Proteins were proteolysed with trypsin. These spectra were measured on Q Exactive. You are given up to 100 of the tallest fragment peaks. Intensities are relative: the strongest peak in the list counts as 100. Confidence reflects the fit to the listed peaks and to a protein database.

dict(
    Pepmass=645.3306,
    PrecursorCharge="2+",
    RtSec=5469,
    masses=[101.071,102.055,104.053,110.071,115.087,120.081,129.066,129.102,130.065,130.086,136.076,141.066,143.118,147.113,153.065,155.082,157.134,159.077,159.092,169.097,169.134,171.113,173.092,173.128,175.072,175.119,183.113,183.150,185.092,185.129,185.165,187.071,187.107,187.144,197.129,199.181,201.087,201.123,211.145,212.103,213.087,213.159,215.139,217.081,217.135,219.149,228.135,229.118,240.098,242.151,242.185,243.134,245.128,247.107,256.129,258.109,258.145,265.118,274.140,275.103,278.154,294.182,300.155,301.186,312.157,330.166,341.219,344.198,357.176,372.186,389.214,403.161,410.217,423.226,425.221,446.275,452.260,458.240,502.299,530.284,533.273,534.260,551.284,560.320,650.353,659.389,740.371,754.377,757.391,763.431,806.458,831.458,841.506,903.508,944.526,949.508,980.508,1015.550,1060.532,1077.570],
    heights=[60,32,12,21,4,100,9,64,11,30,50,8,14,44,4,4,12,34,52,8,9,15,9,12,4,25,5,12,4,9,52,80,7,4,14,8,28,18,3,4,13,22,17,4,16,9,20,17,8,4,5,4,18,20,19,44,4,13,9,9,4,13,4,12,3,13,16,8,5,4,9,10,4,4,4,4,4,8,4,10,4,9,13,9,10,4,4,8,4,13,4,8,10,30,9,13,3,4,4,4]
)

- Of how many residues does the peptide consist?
  11 residues in total.

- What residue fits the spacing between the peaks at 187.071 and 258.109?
  The separation is 71.038, consistent with alanine (A) at residue mass 71.037.

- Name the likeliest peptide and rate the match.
  DAAEPFVNWLK [99%]

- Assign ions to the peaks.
  102.055 → imm. E
120.081 → imm. F
129.102 → y1-H2O
130.086 → y1-NH3
147.113 → y1
159.077 → a2
159.092 → imm. W
187.071 → b2
240.098 → b3-H2O
242.185 → y2-H2O
258.109 → b3
344.198 → int PFV
446.275 → y3
452.260 → y7++
458.240 → int PFVN
560.320 → y4
659.389 → y5
806.458 → y6
903.508 → y7
Apparently also in the isolation window: IVQWLVQEFK (2+), giving b2 213.159, y2 294.182, b3 341.219, y3 423.226, y4 551.284, y5 650.353, y6 763.431, y8 1077.570